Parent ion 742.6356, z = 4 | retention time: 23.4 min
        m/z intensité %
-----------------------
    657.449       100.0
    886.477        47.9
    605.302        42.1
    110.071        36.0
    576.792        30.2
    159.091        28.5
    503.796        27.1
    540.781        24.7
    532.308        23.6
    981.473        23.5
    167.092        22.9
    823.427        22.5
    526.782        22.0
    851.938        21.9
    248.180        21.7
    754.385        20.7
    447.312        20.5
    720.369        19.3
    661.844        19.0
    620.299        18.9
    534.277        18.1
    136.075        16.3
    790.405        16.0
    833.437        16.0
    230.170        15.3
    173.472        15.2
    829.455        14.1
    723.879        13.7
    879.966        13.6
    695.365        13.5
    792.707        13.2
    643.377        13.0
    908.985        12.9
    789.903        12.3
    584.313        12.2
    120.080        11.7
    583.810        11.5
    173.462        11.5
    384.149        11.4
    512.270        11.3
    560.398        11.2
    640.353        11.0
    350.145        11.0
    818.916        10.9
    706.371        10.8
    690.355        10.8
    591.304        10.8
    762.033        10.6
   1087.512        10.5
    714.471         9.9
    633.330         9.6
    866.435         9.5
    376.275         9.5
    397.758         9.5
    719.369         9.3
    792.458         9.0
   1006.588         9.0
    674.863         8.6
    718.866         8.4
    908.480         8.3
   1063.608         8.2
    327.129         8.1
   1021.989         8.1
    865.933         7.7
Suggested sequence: (tmt)-VGAWWGH(cam)EIGGAAGPNDPDHPIAK(tmt) - 30%; else (tmt)-VGAWWGHEIGGAAGPND(cam)PDHPIAK(tmt) - 25%; else (tmt)-VGAWWGHE(cam)IGGAAGPNDPDHPIAK(tmt) - 10%
Too few site-determining ions to place the modification firmly.
Identified fragments for the leading candidate:
110.071	immonium H
159.091	immonium W
230.170	intact tag
327.129	PND internal
350.145	PDH internal
376.275	y1
384.149	GPND internal
397.758	y5++
447.312	y2
503.796	y7++
540.781	b7++
560.398	y3
605.302	b8++
643.377	b4
657.449	y4
661.844	b9++
690.355	b10++
695.365	y11++
718.866	b11++
719.369	b11++ isotope
754.385	b12++
789.903	b13++
790.405	b13++ isotope
823.427	y15++
829.455	b5
879.966	y16++
886.477	b6
981.473	b17++
1006.588	y7
1087.512	b19++

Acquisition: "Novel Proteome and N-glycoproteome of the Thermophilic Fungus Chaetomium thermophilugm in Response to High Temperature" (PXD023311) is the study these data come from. Taxon: Thermochaetoides thermophila. Recorded for this sample: strain: CGMCC 3.17990; material: mycelium; medium: CCM medium; time: 3 days growth; temperature: 30, 50 and 55 °C mixed in one TMT set; fraction: 1. Proteins were proteolysed with trypsin. Instrument: Q Exactive Plus, HCD.